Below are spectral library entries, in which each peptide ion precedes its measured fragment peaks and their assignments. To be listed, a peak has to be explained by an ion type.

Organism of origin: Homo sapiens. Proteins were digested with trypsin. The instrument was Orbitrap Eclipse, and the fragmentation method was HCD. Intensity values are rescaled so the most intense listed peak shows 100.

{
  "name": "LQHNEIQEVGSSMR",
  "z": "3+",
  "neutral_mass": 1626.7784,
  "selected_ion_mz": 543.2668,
  "ms2": [[101.071, 4, "immonium Q"], [102.055, 4, "immonium E"], [110.071, 20, "immonium H"], [175.119, 13, "y1"], [242.150, 5, "b2"], [252.108, 9, "internal HN"], [368.192, 5, "b6²⁺"], [379.209, 8, "b3"], [381.152, 6, "internal HNE"], [393.193, 6, "y3"], [432.223, 14, "b7²⁺"], [438.209, 9, "y8-H2O²⁺"], [438.702, 6, "y8-NH3²⁺"], [480.223, 11, "y4"], [493.251, 7, "b4"], [496.745, 22, "b8²⁺"], [537.247, 100, "y5"], [537.597, 8, "precursor-NH3³⁺"], [546.278, 23, "b9²⁺"], [574.788, 6, "b10²⁺"], [605.277, 5, "b5-NH3"], [622.297, 17, "b5"], [636.315, 29, "y6"], [735.375, 15, "b6"], [765.355, 23, "y7"], [893.417, 11, "y8"], [992.470, 9, "b8"]]
}
Confidence in the match: 99%

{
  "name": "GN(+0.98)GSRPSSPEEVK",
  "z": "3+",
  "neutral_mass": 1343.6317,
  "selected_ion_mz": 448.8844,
  "ms2": [[102.054, 20, "immonium E"], [129.101, 89, "y1-H2O"], [130.085, 64, "y1-NH3"], [145.059, 21, "a2"], [147.111, 73, "y1"], [173.053, 41, "b2"], [246.178, 26, "y2"], [301.160, 71, "y5²⁺"], [356.142, 29, "internal PEE"], [363.657, 19, "b8-H2O²⁺"], [429.872, 47, "y12³⁺"], [442.876, 37, "precursor-H2O³⁺"], [443.170, 22, "internal SPEE"], [558.280, 42, "y10²⁺"], [586.791, 100, "y11²⁺"], [601.310, 62, "y5"], [644.303, 15, "y12²⁺"], [726.305, 14, "b8-H2O"]]
}
Confidence in the match: 99%

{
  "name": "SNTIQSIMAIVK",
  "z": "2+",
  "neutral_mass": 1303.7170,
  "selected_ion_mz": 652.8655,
  "ms2": [[129.102, 24, "y1-H2O"], [130.086, 21, "y1-NH3"], [147.112, 32, "y1"], [173.128, 7, "internal SI-CO"], [174.087, 8, "a2"], [185.055, 10, "b2-NH3"], [187.143, 23, "internal TI-CO"], [197.127, 10, "internal TI-H2O"], [198.087, 7, "internal NT-H2O"], [201.123, 14, "internal SI"], [202.081, 69, "b2"], [215.139, 7, "internal TI"], [216.097, 10, "internal NT"], [242.149, 7, "internal IQ"], [246.180, 32, "y2"], [285.118, 53, "b3-H2O"], [286.104, 7, "b3-NH3"], [303.129, 65, "b3"], [311.170, 16, "internal NTI-H2O"], [316.167, 10, "internal IMA"], [329.181, 11, "internal NTI"], [332.162, 11, "internal SIM"], [359.265, 12, "y3"], [398.202, 26, "b4-H2O"], [403.201, 16, "internal SIMA"], [416.212, 27, "b4"], [430.300, 20, "y4"], [552.323, 11, "y10²⁺"], [561.340, 21, "y5"], [643.858, 58, "precursor-H2O²⁺"], [644.354, 61, "precursor-NH3²⁺"], [674.421, 14, "y6"], [761.455, 52, "y7"], [872.488, 18, "y8-NH3"], [889.513, 100, "y8"], [1002.597, 30, "y9"], [1059.540, 7, "b10"], [1103.641, 22, "y10"]]
}
Confidence in the match: 99%